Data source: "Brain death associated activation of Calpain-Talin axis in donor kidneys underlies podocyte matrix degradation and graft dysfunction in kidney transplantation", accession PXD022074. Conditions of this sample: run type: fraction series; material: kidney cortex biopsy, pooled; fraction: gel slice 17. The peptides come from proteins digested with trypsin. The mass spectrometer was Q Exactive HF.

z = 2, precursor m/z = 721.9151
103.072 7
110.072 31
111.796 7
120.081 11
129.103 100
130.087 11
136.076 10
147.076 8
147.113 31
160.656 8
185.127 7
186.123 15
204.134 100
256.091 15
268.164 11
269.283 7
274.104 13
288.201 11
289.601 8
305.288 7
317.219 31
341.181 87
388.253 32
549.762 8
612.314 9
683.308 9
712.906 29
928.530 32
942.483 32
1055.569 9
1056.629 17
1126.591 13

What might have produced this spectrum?
EGSLKDQLALAIGK
Estimated confidence: 99%
Other possibilities: none in contention

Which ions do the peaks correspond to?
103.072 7 ?
110.072 31 ?
111.796 7 ?
120.081 11 ?
129.103 100 y1-H2O
130.087 11 y1-NH3
136.076 10 ?
147.076 8 ?
147.113 31 y1
160.656 8 ?
185.127 7 internal-LA
186.123 15 y2-H2O
204.134 100 y2
256.091 15 b3-H2O
268.164 11 ?
269.283 7 ?
274.104 13 b3
288.201 11 ?
289.601 8 ?
305.288 7 ?
317.219 31 y3
341.181 87 ?
388.253 32 y4
549.762 8 ?
612.314 9 ?
683.308 9 ?
712.906 29 parent-H2O++
928.530 32 y9
942.483 32 b9
1055.569 9 b10
1056.629 17 y10
1126.591 13 b11

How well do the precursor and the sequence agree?
The theoretical value, m/z 721.9143, yields a relative error of +1.1 ppm.

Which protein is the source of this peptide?
Elongation factor Ts, mitochondrial (TSFM, P43897), residues 179 to 192.

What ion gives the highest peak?
m/z: 204.134 | Ion: y2 | Description: the last 2 residues (GK), charge 1+